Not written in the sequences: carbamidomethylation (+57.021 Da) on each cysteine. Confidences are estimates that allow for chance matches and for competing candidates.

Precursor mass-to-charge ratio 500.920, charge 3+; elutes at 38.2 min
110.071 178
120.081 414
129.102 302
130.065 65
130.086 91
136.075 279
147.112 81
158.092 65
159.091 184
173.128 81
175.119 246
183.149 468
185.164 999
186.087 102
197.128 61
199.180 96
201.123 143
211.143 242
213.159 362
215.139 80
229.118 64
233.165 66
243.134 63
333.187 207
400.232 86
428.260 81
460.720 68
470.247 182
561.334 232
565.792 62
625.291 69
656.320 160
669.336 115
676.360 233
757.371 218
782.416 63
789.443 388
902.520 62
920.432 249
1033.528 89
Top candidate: M(ox)SLELEIACYKK
Certainty: 90%
Monoisotopic mass: 1499.7364 Da | From protein: Uncharacterized protein (RRG08_050156, A0AAE1ADZ3) | Location: 256-267 | Observed mass: 1499.738 Da | Order not shown by the fragments: M1-E6, A8-K11
Interpreted peaks:
110.071 178 unknown
120.081 414 unknown
129.102 302 y1-H2O
130.065 65 unknown
130.086 91 y1-NH3
136.075 279 Y immonium
147.112 81 y1
158.092 65 unknown
159.091 184 unknown
173.128 81 unknown
175.119 246 unknown
183.149 468 unknown
185.164 999 unknown
186.087 102 unknown
197.128 61 unknown
199.180 96 unknown
201.123 143 unknown
211.143 242 unknown
213.159 362 unknown
215.139 80 unknown
229.118 64 unknown
233.165 66 unknown
243.134 63 unknown
333.187 207 unknown
400.232 86 unknown
428.260 81 unknown
460.720 68 unknown
470.247 182 unknown
561.334 232 unknown
565.792 62 unknown
625.291 69 unknown
656.320 160 unknown
669.336 115 y5
676.360 233 unknown
757.371 218 unknown
782.416 63 y6
789.443 388 unknown
902.520 62 unknown
920.432 249 unknown
1033.528 89 unknown

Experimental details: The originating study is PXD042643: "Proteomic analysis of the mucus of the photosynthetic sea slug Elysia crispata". The biological source of the sample is Elysia crispata. The study characterises the protein composition of mucus secreted by the photosynthetic sea slug Elysia crispata. Mucus was collected from laboratory-reared adults as three pooled samples (seven animals each) to assess sampling reproducibility and annotate mucus protein functions. Sample details: material: mucus; time: adult. The protein sample was treated with trypsin for digestion. Recorded with HCD fragmentation (instrument: Q Exactive).